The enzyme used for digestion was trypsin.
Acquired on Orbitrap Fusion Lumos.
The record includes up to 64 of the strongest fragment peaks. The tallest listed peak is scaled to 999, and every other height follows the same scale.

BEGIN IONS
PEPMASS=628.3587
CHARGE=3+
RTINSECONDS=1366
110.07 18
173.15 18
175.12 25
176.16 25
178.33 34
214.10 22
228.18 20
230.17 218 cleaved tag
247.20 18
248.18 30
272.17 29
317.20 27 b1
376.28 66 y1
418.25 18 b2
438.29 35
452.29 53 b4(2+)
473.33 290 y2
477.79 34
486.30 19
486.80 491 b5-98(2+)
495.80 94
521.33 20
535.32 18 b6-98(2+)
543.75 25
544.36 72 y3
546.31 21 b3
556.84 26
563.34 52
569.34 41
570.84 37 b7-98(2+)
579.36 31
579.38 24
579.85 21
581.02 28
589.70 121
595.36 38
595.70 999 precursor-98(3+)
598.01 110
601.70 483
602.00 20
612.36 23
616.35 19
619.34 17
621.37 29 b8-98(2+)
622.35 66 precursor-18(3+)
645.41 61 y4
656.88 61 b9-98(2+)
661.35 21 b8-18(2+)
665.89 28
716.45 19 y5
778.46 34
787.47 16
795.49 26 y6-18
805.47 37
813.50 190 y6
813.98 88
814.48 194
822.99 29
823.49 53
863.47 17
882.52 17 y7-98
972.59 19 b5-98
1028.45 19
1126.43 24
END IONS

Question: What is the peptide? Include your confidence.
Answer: [TMT6plex]-STQK[TMT6plex]S[Phospho]PATAPK[TMT6plex] 0.99

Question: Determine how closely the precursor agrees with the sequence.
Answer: The calculated m/z equals 628.3584; accordingly, the error equals +0.5 ppm.